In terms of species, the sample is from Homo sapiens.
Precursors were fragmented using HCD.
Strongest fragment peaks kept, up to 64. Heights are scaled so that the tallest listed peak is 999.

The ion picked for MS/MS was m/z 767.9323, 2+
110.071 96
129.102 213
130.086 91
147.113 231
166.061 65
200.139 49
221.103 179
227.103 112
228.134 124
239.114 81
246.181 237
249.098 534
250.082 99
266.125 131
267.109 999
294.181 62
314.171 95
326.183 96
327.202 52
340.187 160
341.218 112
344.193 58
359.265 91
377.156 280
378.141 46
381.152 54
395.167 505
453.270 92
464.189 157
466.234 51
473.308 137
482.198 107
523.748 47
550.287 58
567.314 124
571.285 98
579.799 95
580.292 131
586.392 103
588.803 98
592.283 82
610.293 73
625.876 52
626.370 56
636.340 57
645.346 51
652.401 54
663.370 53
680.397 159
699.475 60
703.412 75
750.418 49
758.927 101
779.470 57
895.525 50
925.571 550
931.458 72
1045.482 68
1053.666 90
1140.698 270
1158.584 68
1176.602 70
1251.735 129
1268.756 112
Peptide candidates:
* EHQSKPEILNLVK, probability 99%
Mass error: -0.9 ppm
Backbone bonds with an ion: 11 of 12
Protein match: Collagen alpha-3(VI) chain (COL6A3, P12111)
Residues: 892-904
Protein's organism: Homo sapiens
Fragment matches: {"147.113": "y1", "246.181": "y2", "359.265": "y3", "473.308": "y4", "586.392": "y5", "699.475": "y6", "925.571": "y8", "1053.666": "y9", "1140.698": "y10", "1268.756": "y11", "703.412": "y12 2+", "267.109": "b2", "395.167": "b3", "482.198": "b4", "610.293": "b5", "1176.602": "b10", "588.803": "b10 2+", "645.346": "b11 2+", "129.102": "y1-H2O", "130.086": "y1-NH3", "1251.735": "y11-NH3", "625.876": "y11-H2O 2+", "626.370": "y11-NH3 2+", "249.098": "b2-H2O", "377.156": "b3-H2O", "378.141": "b3-NH3", "464.189": "b4-H2O", "592.283": "b5-H2O", "931.458": "b8-H2O", "466.234": "b8-H2O 2+", "1158.584": "b10-H2O", "579.799": "b10-H2O 2+", "580.292": "b10-NH3 2+", "636.340": "b11-H2O 2+", "239.114": "a2", "758.927": "precursor-H2O 2+", "200.139": "int LN-CO", "227.103": "int PE", "228.134": "int LN", "266.125": "int HQ", "326.183": "int QSK-H2O", "327.202": "int NLV", "340.187": "int PEI", "341.218": "int ILN", "344.193": "int QSK", "453.270": "int PEIL", "567.314": "int PEILN", "680.397": "int PEILNL", "110.071": "imm(H)"}